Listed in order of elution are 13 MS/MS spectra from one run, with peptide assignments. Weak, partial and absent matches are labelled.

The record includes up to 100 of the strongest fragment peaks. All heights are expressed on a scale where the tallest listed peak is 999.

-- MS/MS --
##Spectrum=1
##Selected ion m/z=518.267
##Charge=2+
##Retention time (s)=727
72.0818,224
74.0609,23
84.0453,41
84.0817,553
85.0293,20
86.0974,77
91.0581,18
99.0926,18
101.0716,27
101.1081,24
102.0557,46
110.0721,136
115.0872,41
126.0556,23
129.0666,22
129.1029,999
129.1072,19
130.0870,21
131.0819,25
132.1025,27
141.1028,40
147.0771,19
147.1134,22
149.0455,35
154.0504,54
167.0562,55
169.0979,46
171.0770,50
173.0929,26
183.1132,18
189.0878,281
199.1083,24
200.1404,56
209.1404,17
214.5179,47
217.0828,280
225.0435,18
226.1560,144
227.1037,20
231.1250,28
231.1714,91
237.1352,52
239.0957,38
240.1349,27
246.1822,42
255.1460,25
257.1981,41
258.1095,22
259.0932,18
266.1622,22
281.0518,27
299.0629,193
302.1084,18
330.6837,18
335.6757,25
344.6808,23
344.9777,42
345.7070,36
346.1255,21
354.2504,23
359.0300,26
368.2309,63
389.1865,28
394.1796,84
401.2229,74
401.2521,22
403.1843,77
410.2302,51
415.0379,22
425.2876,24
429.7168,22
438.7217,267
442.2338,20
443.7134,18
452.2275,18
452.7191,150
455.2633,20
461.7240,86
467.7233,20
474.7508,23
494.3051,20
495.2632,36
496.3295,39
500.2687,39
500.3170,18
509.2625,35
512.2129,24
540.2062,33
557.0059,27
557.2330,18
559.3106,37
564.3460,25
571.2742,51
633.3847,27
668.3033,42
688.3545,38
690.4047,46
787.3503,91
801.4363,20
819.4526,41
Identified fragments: 132.1025 is y1 +L | 231.1714 is y2 +V | 368.2309 is y3 +H | 496.3295 is y4 +K | 633.3847 is y5 +H | 690.4047 is y6 +G | 345.7070 is y6²⁺ | 819.4526 is y7 +E | 410.2302 is y7²⁺ | 474.7508 is y8²⁺ +E | 217.0828 is b2 +SE | 346.1255 is b3 +E | 540.2062 is b5 +GH | 668.3033 is b6 +K | 403.1843 is b7²⁺ +H | 452.7191 is b8²⁺ +V | 801.4363 is y7-H2O | 401.2229 is y7-H2O²⁺ | 787.3503 is b7-H2O | 394.1796 is b7-H2O²⁺ | 443.7134 is b8-H2O²⁺ | 189.0878 is a2 | 512.2129 is a5 | 509.2625 is p-H2O²⁺ | 452.2275 is int(EGHK) | 72.0818 is V immonium | 84.0453 is E-H2O immonium | 84.0817 is K-NH3 immonium | 86.0974 is L/I immonium | 101.1081 is K immonium | 102.0557 is E immonium | 110.0721 is H immonium
Best candidate: SEEGHKHVL
Probability correct: 99%

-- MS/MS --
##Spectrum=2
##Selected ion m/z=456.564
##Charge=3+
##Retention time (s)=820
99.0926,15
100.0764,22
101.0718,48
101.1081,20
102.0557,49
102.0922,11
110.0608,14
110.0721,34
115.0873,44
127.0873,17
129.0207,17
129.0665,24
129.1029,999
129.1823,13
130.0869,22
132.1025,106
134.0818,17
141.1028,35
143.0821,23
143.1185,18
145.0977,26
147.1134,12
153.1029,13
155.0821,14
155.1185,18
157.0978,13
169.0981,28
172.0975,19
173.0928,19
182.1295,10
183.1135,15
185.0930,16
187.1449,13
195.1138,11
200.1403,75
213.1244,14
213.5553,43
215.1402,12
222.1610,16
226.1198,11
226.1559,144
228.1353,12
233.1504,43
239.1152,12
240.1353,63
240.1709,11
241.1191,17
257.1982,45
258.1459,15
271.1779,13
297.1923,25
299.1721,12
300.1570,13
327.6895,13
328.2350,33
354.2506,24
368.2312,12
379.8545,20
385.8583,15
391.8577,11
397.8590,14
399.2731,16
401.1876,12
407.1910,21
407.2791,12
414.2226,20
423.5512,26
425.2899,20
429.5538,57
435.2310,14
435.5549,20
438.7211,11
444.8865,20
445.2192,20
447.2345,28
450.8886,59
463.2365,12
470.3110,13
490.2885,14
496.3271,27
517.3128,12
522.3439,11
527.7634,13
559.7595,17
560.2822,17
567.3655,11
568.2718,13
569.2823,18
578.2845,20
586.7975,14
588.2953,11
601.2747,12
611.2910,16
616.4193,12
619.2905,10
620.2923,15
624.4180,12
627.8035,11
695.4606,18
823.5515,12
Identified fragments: 132.1025 is y1 +L | 233.1504 is y2 +T | 490.2885 is y4 +KE | 620.2923 is y10²⁺ | 258.1459 is b2 +KE | 568.2718 is b9²⁺ | 215.1402 is y2-H2O | 588.2953 is y10-CH4SO²⁺ | 611.2910 is y10-H2O²⁺ | 240.1353 is b2-H2O | 241.1191 is b2-NH3 | 368.2312 is b3-H2O | 559.7595 is b9-NH3²⁺ | 101.1081 is a1 | 435.2310 is p-CH4SO³⁺ | 450.8886 is p-NH3³⁺ | 102.0557 is E immonium
Best candidate: KEKEESM(+15.99)KETL
Probability correct: 90%

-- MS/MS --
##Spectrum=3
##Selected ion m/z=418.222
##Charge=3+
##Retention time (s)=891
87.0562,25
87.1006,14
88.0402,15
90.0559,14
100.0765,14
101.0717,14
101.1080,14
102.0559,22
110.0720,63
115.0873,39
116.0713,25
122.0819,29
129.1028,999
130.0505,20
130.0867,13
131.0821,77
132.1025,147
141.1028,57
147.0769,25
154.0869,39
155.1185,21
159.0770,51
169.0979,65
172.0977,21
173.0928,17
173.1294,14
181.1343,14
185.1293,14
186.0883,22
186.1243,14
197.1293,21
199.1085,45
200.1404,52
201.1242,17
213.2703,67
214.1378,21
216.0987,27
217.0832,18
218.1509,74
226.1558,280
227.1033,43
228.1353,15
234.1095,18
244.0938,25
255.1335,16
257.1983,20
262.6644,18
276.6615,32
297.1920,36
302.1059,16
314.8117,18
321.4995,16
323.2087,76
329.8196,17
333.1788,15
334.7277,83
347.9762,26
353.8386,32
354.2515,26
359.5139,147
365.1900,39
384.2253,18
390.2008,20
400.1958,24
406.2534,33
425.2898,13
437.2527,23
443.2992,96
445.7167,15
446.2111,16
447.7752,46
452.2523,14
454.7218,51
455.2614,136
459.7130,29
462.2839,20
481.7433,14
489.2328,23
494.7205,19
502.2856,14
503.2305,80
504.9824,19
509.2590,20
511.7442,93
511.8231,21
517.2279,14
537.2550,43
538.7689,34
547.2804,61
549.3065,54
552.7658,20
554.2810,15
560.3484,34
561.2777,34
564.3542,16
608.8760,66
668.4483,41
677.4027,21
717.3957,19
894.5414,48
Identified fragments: 132.1025 is y1 +L | 400.1958 is b3 +REN | 537.2550 is b4 +H | 333.1788 is b5²⁺ +K | 390.2008 is b6²⁺ +N | 454.7218 is b7²⁺ +E | 511.7442 is b8²⁺ +N | 561.2777 is b9²⁺ +V | 445.7167 is b7-H2O²⁺ | 446.2111 is b7-NH3²⁺ | 503.2305 is b8-NH3²⁺ | 552.7658 is b9-NH3²⁺ | 509.2590 is a4 | 87.0562 is N immonium | 101.1080 is K immonium | 102.0559 is E immonium | 110.0720 is H immonium
Best candidate: RENHKNENVL
Probability correct: 90%

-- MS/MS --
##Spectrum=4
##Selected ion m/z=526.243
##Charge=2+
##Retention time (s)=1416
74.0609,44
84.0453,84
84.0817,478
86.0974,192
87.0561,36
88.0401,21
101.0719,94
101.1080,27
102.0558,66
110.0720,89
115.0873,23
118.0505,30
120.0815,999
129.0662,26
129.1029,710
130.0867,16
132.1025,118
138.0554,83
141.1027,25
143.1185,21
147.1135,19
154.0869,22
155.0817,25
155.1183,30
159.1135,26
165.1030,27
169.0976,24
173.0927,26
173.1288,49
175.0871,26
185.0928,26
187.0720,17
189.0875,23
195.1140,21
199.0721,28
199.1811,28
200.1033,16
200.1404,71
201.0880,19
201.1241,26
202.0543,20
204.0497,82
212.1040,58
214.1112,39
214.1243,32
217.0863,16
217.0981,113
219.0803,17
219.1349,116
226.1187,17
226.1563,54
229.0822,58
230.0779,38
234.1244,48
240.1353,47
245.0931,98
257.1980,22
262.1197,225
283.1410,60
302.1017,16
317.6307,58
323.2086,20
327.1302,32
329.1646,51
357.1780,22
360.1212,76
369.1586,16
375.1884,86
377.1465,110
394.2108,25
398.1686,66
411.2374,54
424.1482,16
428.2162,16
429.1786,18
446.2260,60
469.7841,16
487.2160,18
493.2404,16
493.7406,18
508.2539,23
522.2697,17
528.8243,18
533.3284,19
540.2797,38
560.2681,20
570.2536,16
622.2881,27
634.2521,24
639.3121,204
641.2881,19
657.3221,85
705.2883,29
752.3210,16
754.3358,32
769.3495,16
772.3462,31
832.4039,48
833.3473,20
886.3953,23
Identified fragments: 132.1025 is y1 +L | 219.1349 is y2 +S | 487.2160 is b4 | 634.2521 is b5 +M(+15.99) | 317.6307 is b5²⁺ | 705.2883 is b6 +A | 833.3473 is b7 +Q | 201.1241 is y2-H2O | 240.1353 is b2-H2O | 570.2536 is b5-CH4SO | 641.2881 is b6-CH4SO | 769.3495 is b7-CH4SO | 101.1080 is a1 | 84.0453 is E-H2O immonium | 84.0817 is K-NH3 immonium | 86.0974 is L/I immonium | 87.0561 is N immonium | 88.0401 is D immonium | 101.0719 is Q immonium | 102.0558 is E immonium
Best candidate: KENDM(+15.99)AQSL
Probability correct: 90%

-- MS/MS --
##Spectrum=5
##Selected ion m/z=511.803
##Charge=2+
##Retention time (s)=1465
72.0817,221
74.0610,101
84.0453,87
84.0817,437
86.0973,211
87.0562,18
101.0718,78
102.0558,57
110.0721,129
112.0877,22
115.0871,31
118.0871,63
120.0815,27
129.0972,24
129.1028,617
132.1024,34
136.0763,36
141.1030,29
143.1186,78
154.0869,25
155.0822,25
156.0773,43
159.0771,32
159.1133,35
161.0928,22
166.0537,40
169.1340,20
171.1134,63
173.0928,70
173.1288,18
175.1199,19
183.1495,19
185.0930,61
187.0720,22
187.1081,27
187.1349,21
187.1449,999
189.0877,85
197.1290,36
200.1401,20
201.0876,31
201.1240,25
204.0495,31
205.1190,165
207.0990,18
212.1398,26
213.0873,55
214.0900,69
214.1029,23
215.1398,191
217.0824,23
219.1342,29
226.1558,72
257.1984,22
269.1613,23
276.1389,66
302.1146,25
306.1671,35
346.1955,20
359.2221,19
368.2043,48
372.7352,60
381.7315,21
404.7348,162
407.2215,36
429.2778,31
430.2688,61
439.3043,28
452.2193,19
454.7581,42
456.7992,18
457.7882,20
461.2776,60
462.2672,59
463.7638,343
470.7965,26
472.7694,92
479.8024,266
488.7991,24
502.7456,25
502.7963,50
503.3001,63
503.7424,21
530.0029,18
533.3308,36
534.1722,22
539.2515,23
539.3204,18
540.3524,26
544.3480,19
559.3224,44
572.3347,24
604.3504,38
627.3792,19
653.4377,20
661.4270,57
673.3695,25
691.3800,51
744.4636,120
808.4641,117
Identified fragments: 118.0871 is y1 +V | 205.1190 is y2 +S | 306.1671 is y3 +T | 533.3308 is y5 +KV | 661.4270 is y6 +K | 808.4641 is y7 +M(+15.99) | 404.7348 is y7²⁺ | 461.2776 is y8²⁺ +I | 215.1398 is b2 +TI | 359.2221 is b6²⁺ | 187.1081 is y2-H2O | 744.4636 is y7-CH4SO | 372.7352 is y7-CH4SO²⁺ | 429.2778 is y8-CH4SO²⁺ | 197.1290 is b2-H2O | 653.4377 is b6-CH4SO | 74.0610 is a1 | 187.1449 is a2 | 479.8024 is p-CH4SO²⁺ | 502.7963 is p-H2O²⁺ | 503.3001 is int(M(+15.99)KKV) | 72.0817 is V immonium | 84.0817 is K-NH3 immonium | 86.0973 is L/I immonium
Best candidate: TIM(+15.99)KKVTSV
Probability correct: 99%

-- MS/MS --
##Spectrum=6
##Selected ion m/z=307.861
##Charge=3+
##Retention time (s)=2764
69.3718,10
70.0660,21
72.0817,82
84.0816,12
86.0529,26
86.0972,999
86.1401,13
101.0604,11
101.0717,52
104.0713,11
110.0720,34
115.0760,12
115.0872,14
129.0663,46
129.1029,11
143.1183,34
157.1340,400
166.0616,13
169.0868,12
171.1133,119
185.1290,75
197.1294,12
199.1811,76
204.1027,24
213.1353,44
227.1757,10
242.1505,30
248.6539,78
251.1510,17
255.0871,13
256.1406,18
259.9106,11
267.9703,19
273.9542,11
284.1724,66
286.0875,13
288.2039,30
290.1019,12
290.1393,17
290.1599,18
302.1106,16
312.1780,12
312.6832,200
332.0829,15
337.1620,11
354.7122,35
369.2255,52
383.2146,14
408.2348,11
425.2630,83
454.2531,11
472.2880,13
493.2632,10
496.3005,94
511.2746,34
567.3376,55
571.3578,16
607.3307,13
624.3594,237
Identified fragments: 288.2039 is y2 +RL | 425.2630 is y3 +H | 213.1353 is y3²⁺ | 496.3005 is y4 +A | 248.6539 is y4²⁺ | 567.3376 is y5 +A | 284.1724 is y5²⁺ | 624.3594 is y6 +G | 312.6832 is y6²⁺ | 369.2255 is y7²⁺ +L | 185.1290 is b2 +AL | 408.2348 is y3-NH3 | 607.3307 is y6-NH3 | 157.1340 is a2 | 101.0717 is int(GA-CO) | 129.0663 is int(GA) | 143.1183 is int(LG-CO) | 171.1133 is int(LG) | 199.1811 is int(LL-CO) | 227.1757 is int(LL) | 242.1505 is int(LGA) | 337.1620 is int(GAAH) | 86.0972 is L/I immonium | 110.0720 is H immonium
Best candidate: ALLGAAHRL
Probability correct: 99%

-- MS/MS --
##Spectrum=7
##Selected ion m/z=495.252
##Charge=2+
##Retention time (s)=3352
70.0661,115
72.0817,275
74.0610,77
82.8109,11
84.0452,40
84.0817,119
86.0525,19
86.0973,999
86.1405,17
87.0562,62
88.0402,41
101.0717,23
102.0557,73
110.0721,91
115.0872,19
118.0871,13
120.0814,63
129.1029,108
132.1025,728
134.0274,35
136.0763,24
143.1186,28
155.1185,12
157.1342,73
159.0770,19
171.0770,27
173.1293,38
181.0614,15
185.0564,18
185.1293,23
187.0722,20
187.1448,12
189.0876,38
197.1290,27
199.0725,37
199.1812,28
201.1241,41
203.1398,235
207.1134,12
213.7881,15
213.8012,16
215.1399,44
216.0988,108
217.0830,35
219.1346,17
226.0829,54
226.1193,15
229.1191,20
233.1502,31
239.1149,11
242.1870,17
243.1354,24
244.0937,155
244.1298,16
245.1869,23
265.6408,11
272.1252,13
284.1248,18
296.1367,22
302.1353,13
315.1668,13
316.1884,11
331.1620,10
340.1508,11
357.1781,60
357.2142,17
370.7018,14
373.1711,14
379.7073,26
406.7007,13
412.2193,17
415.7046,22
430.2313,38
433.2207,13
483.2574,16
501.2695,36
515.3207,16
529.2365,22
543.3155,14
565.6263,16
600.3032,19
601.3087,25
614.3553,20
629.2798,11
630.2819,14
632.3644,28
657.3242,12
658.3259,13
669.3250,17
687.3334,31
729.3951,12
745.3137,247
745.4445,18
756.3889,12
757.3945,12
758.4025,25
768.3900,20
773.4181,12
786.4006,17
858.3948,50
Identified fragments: 132.1025 is y1 +L | 245.1869 is y2 +L | 773.4181 is y7 | 217.0830 is b2 +SE | 630.2819 is b6 | 745.3137 is b7 +D | 858.3948 is b8 +L | 756.3889 is y7-NH3 | 199.0725 is b2-H2O | 189.0876 is a2 | 159.0770 is int(AD-CO) | 187.0722 is int(AD) | 201.1241 is int(DL-CO) | 229.1191 is int(DL) | 84.0452 is E-H2O immonium | 86.0973 is L/I immonium | 88.0402 is D immonium | 102.0557 is E immonium
Best candidate: SEDRAADLL
Probability correct: 80%

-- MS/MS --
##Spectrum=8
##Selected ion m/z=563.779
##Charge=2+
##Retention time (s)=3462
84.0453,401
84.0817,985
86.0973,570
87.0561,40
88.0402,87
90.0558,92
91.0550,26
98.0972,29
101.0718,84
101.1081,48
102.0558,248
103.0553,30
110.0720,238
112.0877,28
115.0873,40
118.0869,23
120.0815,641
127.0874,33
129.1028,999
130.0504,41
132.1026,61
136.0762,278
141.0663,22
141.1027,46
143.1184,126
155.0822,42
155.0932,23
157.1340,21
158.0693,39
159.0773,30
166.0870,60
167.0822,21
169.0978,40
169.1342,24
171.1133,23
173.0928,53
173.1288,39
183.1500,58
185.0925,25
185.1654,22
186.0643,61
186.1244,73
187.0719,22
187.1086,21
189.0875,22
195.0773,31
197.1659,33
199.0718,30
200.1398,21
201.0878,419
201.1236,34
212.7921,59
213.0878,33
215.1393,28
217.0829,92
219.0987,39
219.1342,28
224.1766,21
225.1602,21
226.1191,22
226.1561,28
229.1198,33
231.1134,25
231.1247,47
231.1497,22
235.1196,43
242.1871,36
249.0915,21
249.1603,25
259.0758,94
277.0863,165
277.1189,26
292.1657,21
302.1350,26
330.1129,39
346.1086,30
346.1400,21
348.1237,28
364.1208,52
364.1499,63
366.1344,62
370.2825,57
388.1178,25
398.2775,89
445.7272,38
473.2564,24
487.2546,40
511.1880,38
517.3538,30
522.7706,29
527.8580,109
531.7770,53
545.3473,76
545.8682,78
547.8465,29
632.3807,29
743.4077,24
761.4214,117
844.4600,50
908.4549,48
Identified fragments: 90.0558 is y1 +A | 219.0987 is y2 +E | 366.1344 is y3 +M(+15.99) | 242.1871 is b2 +KL | 398.2775 is b4 +GV | 545.3473 is b5 +F | 632.3807 is b6 +S | 761.4214 is b7 +E | 908.4549 is b8 +M(+15.99) | 201.0878 is y2-H2O | 302.1350 is y3-CH4SO | 348.1237 is y3-H2O | 224.1766 is b2-H2O | 225.1602 is b2-NH3 | 743.4077 is b7-H2O | 844.4600 is b8-CH4SO | 445.7272 is b8-H2O²⁺ | 101.1081 is a1 | 370.2825 is a4 | 517.3538 is a5 | 531.7770 is p-CH4SO²⁺ | 346.1086 is int(SEM(+15.99)-H2O) | 346.1400 is int(FSE-H2O) | 364.1208 is int(SEM(+15.99)) | 364.1499 is int(FSE) | 511.1880 is int(FSEM(+15.99)) | 84.0453 is E-H2O immonium | 84.0817 is K-NH3 immonium | 86.0973 is L/I immonium | 102.0558 is E immonium | 120.0815 is F immonium
Best candidate: KLGVFSEM(+15.99)EA
Probability correct: 99%

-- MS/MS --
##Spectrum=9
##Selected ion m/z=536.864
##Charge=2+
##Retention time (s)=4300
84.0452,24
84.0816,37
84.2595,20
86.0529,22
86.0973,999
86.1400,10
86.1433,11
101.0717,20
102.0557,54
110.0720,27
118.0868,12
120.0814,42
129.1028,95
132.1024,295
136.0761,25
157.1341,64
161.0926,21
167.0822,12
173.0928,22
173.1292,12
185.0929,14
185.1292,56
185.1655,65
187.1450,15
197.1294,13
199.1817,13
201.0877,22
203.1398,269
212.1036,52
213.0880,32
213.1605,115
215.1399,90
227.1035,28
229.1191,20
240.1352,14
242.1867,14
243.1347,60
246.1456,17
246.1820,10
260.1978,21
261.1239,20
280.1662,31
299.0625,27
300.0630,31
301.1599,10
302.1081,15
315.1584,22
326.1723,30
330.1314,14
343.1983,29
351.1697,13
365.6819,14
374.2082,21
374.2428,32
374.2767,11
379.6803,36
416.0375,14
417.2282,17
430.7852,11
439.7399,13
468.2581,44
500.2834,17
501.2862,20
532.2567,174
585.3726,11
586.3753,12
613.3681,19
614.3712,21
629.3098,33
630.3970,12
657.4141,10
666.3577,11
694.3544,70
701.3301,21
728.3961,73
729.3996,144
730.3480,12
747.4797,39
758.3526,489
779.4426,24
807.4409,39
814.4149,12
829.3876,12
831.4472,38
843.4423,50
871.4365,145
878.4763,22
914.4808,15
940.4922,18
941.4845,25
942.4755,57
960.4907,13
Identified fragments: 118.0868 is y1 +V | 246.1820 is y2 +K | 374.2767 is y3 +K | 747.4797 is y6 +PYI | 374.2428 is y6²⁺ | 430.7852 is y7²⁺ +L | 213.1605 is b2 +VL | 185.1655 is a2 | 374.2082 is int(LPY) | 630.3970 is int(PYIKK) | 84.0816 is K-NH3 immonium | 86.0973 is L/I immonium | 136.0761 is Y immonium
Best candidate: VLLPYIKKV
Probability correct: 55%
Likely interfering peptide: RETILDPNL (2+), giving 132.1024 is y1 | 246.1456 is y2 | 343.1983 is y3 | 500.2834 is b4 | 613.3681 is b5 | 728.3961 is b6 | 914.4808 is y8

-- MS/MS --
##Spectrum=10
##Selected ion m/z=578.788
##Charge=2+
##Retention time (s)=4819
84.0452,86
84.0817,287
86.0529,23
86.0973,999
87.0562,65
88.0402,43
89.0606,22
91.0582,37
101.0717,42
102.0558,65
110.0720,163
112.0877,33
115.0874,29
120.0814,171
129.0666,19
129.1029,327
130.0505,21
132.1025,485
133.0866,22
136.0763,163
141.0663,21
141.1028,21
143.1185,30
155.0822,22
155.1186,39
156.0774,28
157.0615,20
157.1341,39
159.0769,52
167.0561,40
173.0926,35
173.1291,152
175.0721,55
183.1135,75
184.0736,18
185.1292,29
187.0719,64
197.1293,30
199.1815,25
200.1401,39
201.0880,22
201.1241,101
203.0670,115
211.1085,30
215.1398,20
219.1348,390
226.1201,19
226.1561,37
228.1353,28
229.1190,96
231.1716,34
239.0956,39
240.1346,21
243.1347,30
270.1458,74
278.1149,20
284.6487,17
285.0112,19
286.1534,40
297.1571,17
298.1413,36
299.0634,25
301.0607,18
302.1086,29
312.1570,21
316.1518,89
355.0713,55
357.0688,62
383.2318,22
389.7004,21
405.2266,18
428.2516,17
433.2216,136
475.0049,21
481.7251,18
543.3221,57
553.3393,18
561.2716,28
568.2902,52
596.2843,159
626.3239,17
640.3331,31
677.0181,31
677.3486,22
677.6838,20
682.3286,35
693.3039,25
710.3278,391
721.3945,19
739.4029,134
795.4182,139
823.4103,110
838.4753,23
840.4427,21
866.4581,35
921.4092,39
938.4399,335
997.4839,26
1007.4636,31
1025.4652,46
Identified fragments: 132.1025 is y1 +L | 219.1348 is y2 +S | 286.1534 is b2 +RE | 433.2216 is b3 +F | 596.2843 is b4 +Y | 710.3278 is b5 +N | 823.4103 is b6 +L | 938.4399 is b7 +D | 1025.4652 is b8 +S | 201.1241 is y2-H2O | 316.1518 is y3-H2O | 693.3039 is b5-NH3 | 921.4092 is b7-NH3 | 1007.4636 is b8-H2O | 405.2266 is a3 | 568.2902 is a4 | 682.3286 is a5 | 795.4182 is a6 | 997.4839 is a8 | 175.0721 is int(DS-CO) | 200.1401 is int(NL-CO) | 203.0670 is int(DS) | 228.1353 is int(NL) | 229.1190 is int(LD) | 278.1149 is int(YN) | 84.0452 is E-H2O immonium | 86.0973 is L/I immonium | 87.0562 is N immonium | 88.0402 is D immonium | 102.0558 is E immonium | 112.0877 is R-NH3 immonium | 120.0814 is F immonium | 136.0763 is Y immonium
Best candidate: REFYNLDSL
Probability correct: 99%

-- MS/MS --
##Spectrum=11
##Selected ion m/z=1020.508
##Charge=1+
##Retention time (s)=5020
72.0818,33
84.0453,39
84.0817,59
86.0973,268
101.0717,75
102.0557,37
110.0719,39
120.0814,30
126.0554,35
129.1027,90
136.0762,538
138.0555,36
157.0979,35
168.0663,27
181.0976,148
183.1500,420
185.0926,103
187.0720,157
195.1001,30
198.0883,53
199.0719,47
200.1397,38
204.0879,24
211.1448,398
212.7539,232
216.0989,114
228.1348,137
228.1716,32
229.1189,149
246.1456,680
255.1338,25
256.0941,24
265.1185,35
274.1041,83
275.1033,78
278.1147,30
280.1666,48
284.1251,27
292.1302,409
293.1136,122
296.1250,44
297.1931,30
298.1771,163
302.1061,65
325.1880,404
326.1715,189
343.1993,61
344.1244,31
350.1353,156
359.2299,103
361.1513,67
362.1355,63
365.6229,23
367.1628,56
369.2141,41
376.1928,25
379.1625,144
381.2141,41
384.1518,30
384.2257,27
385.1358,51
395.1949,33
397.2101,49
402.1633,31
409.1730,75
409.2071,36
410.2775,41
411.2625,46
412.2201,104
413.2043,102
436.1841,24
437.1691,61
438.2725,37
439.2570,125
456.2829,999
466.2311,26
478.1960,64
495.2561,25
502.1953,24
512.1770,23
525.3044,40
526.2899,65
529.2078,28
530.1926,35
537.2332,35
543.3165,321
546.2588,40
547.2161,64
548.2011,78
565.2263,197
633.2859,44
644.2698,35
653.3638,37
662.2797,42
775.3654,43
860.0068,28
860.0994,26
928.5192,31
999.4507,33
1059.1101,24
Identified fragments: 246.1456 is y2 +NL | 359.2299 is y3 +I | 456.2829 is y4 +P | 543.3165 is y5 +S | 187.0720 is b2 +GE | 350.1353 is b3 +Y | 478.1960 is b4 +Q | 565.2263 is b5 +S | 662.2797 is b6 +P | 775.3654 is b7 +I | 228.1348 is y2-H2O | 438.2725 is y4-H2O | 439.2570 is y4-NH3 | 525.3044 is y5-H2O | 526.2899 is y5-NH3 | 653.3638 is y6-H2O | 547.2161 is b5-H2O | 548.2011 is b5-NH3 | 644.2698 is b6-H2O | 537.2332 is a5 | 157.0979 is int(SP-CO) | 183.1500 is int(PI-CO) | 185.0926 is int(SP) | 198.0883 is int(QS-H2O) | 211.1448 is int(PI) | 216.0989 is int(QS) | 265.1185 is int(EY-CO) | 275.1033 is int(EY-H2O) | 280.1666 is int(SPI-H2O) | 292.1302 is int(YQ) | 293.1136 is int(EY) | 298.1771 is int(SPI) | 325.1880 is int(PIN) | 361.1513 is int(YQS-H2O) | 379.1625 is int(YQS) | 412.2201 is int(SPIN) | 84.0453 is E-H2O immonium | 86.0973 is L/I immonium | 101.0717 is Q immonium | 102.0557 is E immonium | 136.0762 is Y immonium
Best candidate: GEYQSPINL
Probability correct: 99%

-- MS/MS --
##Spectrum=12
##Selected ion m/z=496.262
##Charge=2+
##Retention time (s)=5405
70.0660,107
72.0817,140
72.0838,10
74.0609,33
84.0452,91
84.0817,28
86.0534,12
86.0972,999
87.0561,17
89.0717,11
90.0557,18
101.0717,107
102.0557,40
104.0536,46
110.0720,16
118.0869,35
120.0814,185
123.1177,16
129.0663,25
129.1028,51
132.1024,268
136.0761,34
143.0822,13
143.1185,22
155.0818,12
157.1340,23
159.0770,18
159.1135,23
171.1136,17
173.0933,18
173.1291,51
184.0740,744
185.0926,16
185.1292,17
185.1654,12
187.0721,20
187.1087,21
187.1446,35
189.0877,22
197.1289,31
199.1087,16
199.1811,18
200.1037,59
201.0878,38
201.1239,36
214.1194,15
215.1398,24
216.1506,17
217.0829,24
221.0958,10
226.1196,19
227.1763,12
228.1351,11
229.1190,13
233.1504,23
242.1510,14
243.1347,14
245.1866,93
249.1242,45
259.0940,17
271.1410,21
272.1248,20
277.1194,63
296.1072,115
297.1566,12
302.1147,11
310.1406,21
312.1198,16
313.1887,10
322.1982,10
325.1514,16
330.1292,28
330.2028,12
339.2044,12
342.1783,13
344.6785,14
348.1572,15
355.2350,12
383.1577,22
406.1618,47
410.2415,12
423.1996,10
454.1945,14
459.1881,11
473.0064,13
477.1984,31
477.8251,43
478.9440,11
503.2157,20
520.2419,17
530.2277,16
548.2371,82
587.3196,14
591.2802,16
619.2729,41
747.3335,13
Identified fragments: 132.1024 is y1 +L | 245.1866 is y2 +L | 277.1194 is b2 +FE | 406.1618 is b3 +E | 477.1984 is b4 +A | 548.2371 is b5 +A | 619.2729 is b6 +A | 747.3335 is b7 +Q | 227.1763 is y2-H2O | 355.2350 is y3-H2O | 459.1881 is b4-H2O | 530.2277 is b5-H2O | 249.1242 is a2 | 520.2419 is a5 | 591.2802 is a6 | 214.1194 is int(AAA) | 271.1410 is int(AAQ) | 272.1248 is int(EAA) | 312.1198 is int(EEA-H2O) | 313.1887 is int(AQL) | 330.1292 is int(EEA) | 342.1783 is int(AAAQ) | 84.0452 is E-H2O immonium | 86.0972 is L/I immonium | 101.0717 is Q immonium | 102.0557 is E immonium | 120.0814 is F immonium
Best candidate: FEEAAAQLL
Probability correct: 99%

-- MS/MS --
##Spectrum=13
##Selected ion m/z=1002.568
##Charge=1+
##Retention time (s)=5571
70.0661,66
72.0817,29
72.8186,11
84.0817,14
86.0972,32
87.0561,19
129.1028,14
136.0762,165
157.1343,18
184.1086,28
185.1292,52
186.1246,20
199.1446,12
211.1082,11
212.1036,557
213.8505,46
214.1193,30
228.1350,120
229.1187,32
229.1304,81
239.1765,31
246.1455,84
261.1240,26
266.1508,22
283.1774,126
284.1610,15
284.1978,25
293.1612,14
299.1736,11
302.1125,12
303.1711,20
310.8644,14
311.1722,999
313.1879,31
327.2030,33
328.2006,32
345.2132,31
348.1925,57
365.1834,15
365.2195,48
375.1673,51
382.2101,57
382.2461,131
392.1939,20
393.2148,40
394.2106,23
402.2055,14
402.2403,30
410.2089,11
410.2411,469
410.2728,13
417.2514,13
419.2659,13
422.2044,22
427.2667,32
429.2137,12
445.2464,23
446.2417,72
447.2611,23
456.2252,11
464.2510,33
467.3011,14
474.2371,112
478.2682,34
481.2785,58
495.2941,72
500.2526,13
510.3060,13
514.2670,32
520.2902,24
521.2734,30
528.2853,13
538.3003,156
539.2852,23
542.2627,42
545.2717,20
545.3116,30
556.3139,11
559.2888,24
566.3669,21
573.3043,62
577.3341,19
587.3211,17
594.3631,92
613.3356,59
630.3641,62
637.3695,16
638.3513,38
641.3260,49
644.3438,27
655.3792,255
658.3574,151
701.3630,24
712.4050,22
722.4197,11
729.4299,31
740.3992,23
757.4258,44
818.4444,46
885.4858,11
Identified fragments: 246.1455 is y2 +QV | 345.2132 is y3 +V | 655.3792 is y6 +PNV | 818.4444 is y7 +Y | 185.1292 is b2 +AL | 348.1925 is b3 +Y | 445.2464 is b4 +P | 559.2888 is b5 +N | 658.3574 is b6 +V | 757.4258 is b7 +V | 885.4858 is b8 +Q | 228.1350 is y2-H2O | 327.2030 is y3-H2O | 638.3513 is y6-NH3 | 542.2627 is b5-NH3 | 641.3260 is b6-NH3 | 740.3992 is b7-NH3 | 157.1343 is a2 | 417.2514 is a4 | 630.3641 is a6 | 729.4299 is a7 | 311.1722 is int(PNV) | 313.1879 is int(NVV) | 375.1673 is int(YPN) | 410.2411 is int(PNVV) | 474.2371 is int(YPNV) | 538.3003 is int(PNVVQ) | 70.0661 is P immonium | 72.0817 is V immonium | 86.0972 is L/I immonium | 87.0561 is N immonium | 136.0762 is Y immonium
Best candidate: ALYPNVVQV
Probability correct: 99%

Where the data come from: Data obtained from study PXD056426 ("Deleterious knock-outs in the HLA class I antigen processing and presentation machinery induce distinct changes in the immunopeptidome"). The origin of the sample is Homo sapiens. Sample conditions: strain: HAP1; material: cultured cells; extract: HLA class I immunopeptides (W6/32 immunoprecipitation). The samples were not digested with a protease. Data were collected with HCD fragmentation on Q Exactive HF.